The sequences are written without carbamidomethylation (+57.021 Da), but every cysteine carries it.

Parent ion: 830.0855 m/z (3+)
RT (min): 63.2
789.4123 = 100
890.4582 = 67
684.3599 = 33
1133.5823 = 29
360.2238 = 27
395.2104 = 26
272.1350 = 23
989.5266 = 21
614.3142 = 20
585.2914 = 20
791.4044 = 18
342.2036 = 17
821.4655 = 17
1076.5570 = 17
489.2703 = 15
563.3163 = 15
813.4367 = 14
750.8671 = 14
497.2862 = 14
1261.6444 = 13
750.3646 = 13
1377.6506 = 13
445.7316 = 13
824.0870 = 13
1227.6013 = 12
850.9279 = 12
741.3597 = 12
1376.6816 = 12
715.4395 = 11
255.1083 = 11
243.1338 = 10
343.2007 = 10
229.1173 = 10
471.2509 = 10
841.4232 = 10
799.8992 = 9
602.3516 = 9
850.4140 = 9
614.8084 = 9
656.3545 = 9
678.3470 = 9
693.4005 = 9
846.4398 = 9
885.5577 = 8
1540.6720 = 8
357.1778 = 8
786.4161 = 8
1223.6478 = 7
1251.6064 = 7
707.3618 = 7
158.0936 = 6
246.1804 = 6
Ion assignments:
563.3163,y5
789.4123,y7 +PE
395.2104,y7++
890.4582,y8 +T
445.7316,y8++
989.5266,y9 +V
1076.5570,y10 +S
1133.5823,y11 +G
1261.6444,y12 +Q
1376.6816,y13 +D
707.3618,y19+++
272.1350,b2 +DR
497.2862,b4 +PK
693.4005,b6 +PV
821.4655,b7 +Q
1227.6013,b10 +QYD
614.3142,b10++
678.3470,b11++ +Q
750.3646,b13++ +GS
799.8992,b14++ +V
850.4140,b15++ +T
158.0936,y1-NH3
255.1083,b2-NH3
741.3597,b13-H2O++
841.4232,b15-H2O++
824.0870,precursor-H2O+++
750.8671,b13++ iso1
Call: DRPKPVQQYDQGSVTPETTVSR [very high]
Theoretical neutral mass: 2487.2354 Da; Error: -0.3 ppm; Matched intensity: 63%; Cleavages seen: 13 of 21; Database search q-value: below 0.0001; Species: Aquifex aeolicus

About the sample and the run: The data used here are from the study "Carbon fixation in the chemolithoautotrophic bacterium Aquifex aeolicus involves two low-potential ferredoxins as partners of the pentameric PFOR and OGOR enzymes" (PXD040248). The sample under study is from Aquifex aeolicus. The digest was prepared with trypsin. Tandem mass spectra were obtained on Q Exactive by means of HCD fragmentation.